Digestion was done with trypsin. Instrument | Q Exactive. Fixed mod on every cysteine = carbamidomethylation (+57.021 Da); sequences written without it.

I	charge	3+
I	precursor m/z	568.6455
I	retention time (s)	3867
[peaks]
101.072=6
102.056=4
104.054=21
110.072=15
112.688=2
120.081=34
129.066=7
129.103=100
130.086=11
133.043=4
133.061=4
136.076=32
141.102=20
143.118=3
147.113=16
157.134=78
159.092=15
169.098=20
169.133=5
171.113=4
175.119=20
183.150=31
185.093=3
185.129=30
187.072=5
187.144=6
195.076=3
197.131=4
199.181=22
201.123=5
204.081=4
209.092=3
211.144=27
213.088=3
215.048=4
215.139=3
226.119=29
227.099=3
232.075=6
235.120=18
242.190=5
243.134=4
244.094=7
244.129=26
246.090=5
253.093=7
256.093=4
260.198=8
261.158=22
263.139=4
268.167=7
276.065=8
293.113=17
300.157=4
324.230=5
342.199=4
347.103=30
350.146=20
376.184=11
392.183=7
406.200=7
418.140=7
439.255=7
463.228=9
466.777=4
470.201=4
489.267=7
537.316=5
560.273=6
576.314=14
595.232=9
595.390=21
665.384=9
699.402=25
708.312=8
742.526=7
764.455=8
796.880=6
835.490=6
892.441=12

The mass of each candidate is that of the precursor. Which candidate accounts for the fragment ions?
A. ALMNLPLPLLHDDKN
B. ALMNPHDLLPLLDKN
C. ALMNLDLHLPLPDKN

The answer is B.

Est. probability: 99%
Fragment matches:
104.054	imm. M
110.072	imm. H
133.061	y1
157.134	a2
185.129	b2
244.129	y2-NH3
261.158	y2
324.230	int. LLP
350.146	int. PHD
376.184	y3
439.255	int. DLLP
463.228	int. PHDL
489.267	y4
576.314	int. PHDLL
699.402	y6
892.441	b8
Probably co-isolated: ACDALGADPAVYELLK/3 at m/z 569.29, with y1 147.113, b2 232.075, y2 260.198, b3 347.103, b4 418.140, y5 665.384, y6 764.455, y7 835.490